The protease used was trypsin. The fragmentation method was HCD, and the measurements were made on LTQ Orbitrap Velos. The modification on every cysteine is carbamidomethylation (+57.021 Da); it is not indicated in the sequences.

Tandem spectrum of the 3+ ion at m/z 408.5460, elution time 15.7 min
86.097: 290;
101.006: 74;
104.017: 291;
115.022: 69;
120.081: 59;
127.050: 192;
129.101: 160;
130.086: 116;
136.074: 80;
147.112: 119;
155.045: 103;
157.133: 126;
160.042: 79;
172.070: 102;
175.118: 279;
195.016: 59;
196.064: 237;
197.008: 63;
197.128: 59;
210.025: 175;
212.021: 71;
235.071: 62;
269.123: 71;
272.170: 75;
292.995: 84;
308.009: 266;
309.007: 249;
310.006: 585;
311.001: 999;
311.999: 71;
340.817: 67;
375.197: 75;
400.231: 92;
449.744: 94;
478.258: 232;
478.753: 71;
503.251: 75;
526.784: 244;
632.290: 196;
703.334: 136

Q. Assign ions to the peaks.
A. 175.118 -> y1; 272.170 -> y2; 400.231 -> y3; 449.744 -> y7(2+); 478.258 -> y8(2+); 526.784 -> y9(2+); 172.070 -> b2; 269.123 -> b3; 155.045 -> b2-NH3; 86.097 -> imm(L/I)

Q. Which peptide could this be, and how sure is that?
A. GNPGNIRDQPR
Certainty: 99%
Alternative assignments: nothing close